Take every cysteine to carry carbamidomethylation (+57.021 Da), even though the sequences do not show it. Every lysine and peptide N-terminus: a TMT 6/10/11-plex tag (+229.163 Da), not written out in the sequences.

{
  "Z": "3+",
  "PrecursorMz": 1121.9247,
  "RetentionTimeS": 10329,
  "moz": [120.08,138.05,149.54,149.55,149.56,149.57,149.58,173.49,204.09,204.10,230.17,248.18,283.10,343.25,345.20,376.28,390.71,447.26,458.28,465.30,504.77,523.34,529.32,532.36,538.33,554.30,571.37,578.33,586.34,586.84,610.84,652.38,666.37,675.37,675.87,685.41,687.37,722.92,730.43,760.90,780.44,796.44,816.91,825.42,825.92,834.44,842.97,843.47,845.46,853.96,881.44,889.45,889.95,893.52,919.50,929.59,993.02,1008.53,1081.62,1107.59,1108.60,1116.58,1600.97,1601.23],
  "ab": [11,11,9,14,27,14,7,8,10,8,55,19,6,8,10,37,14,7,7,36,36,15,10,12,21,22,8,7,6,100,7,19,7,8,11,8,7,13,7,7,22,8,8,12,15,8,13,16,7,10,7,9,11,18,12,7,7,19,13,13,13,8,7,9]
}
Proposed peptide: KRADGAN[+0.9840]SNVFSMFEQTQIQEFK (high)
Molecular formula: C140[13C]12H238N35[15N]3O45S | Calculated monoisotopic mass: 3362.7538 Da | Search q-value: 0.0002 | Species: Sus scrofa | Residues the ladder does not order: K1-D4, G5-N7, S8-N9, V10-S12, M13-F14, E15-Q18
Fragment assignments: imm. F = 120.08 | tag ion = 230.17 | y1 = 376.28 | b4++ = 465.30 | y2 = 523.34 | b7-NH3++ = 578.33 | b7++ = 586.84 | y3 = 652.38 | b9++ = 687.37 | y4 = 780.44 | b12-NH3++ = 845.46 | b12++ = 853.96 | y5 = 893.52 | b4 = 929.59 | b14++ = 993.02

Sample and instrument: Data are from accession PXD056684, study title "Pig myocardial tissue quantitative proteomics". Organism: Sus scrofa domesticus. The sample was digested using trypsin. Fragment spectra were generated by HCD and measured on Orbitrap Fusion.